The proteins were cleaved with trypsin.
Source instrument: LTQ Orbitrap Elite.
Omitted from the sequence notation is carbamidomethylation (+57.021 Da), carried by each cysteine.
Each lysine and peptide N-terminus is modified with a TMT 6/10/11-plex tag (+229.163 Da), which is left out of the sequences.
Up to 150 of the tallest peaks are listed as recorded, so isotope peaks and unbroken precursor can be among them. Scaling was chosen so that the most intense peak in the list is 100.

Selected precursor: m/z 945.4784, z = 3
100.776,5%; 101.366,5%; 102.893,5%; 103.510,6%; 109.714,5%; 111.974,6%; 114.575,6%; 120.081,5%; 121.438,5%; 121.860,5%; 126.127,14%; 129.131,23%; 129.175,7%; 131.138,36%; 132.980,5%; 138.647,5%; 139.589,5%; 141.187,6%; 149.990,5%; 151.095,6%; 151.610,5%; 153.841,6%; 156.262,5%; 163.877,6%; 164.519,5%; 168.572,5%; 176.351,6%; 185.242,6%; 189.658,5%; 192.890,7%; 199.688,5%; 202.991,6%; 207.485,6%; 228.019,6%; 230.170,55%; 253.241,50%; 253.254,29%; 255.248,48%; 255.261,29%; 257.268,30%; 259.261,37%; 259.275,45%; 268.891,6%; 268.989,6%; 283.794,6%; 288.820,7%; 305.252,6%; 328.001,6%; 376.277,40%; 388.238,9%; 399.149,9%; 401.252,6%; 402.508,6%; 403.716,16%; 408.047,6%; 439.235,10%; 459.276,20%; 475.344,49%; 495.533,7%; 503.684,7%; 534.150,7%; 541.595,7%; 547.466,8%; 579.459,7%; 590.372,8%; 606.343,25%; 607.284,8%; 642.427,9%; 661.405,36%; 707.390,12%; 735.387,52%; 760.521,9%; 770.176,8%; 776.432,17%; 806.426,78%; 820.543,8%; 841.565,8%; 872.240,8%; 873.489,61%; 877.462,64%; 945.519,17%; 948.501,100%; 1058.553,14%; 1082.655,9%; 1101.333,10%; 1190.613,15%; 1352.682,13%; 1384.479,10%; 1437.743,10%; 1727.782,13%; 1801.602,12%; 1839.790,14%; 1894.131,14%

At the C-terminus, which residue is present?
Lysine, written K.

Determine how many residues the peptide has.
Number of residues: 25.

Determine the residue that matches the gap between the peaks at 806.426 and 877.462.
Here the gap is 71.036, a match for alanine (A) with its residue mass of 71.037.

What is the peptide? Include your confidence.
GTAFEAAALEGGNAASENAPDADVK (confidence 99%)

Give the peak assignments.
y1 (376.277); y2 (475.344); y3 (590.372); y4 (661.405); y5 (776.432); y6 (873.489); y8 (1058.553); b2 (388.238); b3 (459.276); b4 (606.343); b5 (735.387); b6 (806.426); b7 (877.462); b8 (948.501); b10 (1190.613); a5 (707.390); PDAD internal (399.149); Imm-F (120.081); whole tag (230.170); tag reporter (126.127); tag reporter (129.131); tag reporter (131.138)